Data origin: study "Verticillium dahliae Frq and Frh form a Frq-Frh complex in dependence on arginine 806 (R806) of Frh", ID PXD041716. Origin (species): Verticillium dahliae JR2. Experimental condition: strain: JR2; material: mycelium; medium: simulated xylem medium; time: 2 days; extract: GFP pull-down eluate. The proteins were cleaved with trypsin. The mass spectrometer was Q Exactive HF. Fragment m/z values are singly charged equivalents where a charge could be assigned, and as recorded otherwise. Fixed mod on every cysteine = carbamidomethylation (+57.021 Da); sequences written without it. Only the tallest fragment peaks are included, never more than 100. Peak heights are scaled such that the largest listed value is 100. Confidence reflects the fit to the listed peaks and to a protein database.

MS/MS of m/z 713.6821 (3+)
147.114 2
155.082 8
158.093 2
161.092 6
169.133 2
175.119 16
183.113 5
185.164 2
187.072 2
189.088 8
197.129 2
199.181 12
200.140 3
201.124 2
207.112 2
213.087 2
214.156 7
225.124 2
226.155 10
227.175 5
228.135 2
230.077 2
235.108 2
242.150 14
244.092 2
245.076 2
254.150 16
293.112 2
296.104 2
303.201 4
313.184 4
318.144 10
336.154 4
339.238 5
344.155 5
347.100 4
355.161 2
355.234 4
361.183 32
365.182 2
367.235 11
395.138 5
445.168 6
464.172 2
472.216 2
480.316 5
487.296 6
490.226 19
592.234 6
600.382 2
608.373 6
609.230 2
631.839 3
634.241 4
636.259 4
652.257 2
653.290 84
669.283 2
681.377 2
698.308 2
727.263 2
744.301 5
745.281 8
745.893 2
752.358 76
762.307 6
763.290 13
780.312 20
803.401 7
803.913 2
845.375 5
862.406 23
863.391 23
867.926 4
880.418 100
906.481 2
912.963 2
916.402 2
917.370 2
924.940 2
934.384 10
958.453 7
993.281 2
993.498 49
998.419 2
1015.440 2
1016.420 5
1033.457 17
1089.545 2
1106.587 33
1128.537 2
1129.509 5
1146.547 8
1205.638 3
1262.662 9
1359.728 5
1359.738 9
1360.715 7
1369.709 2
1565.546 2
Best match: STFSDNQPGVLIQVYEGER - almost certain, 99%
PTMs: none | Chemical formula: C93H143N25O33 | Calculated monoisotopic mass: 2138.0280 Da | Precursor error: -1.7 ppm | Intensity explained: 82% | Organism: Verticillium dahliae | Cleavage: one end was not made by the enzyme | Stretches of unproven order: S1-T2, S4-N6, G17-E18
Interpreted peaks:
- 155.082: int(PG)
- 158.093: y1-NH3
- 161.092: a2
- 175.119: y1
- 187.072: int(EG)
- 189.088: b2
- 199.181: int(LI-CO)
- 200.140: int(QV-CO)
- 207.112: int(FS-CO)
- 214.156: int(IQ-CO)
- 227.175: int(LI)
- 228.135: int(QV)
- 230.077: int(DN)
- 235.108: int(FS)
- 242.150: int(IQ)
- 254.150: int(PGV)
- 293.112: int(YE)
- 318.144: b3-H2O
- 336.154: b3
- 344.155: y3-NH3
- 355.234: int(LIQ)
- 361.183: y3
- 367.235: int(PGVL)
- 445.168: int(SDNQ)
- 472.216: y4-H2O
- 480.316: int(PGVLI)
- 490.226: y4
- 608.373: int(PGVLIQ)
- 631.839: y11 2+
- 634.241: b6-H2O
- 636.259: y5-NH3
- 652.257: b6
- 653.290: y5
- 752.358: y6
- 762.307: b7-H2O
- 763.290: b7-NH3
- 780.312: b7
- 862.406: y7-H2O
- 863.391: y7-NH3
- 880.418: y7
- 917.370: b9-NH3
- 934.384: b9
- 993.498: y8
- 1015.440: b10-H2O
- 1016.420: b10-NH3
- 1033.457: b10
- 1089.545: y9-NH3
- 1106.587: y9
- 1128.537: b11-H2O
- 1129.509: b11-NH3
- 1146.547: b11
- 1205.638: y10
- 1262.662: y11
- 1359.728: y12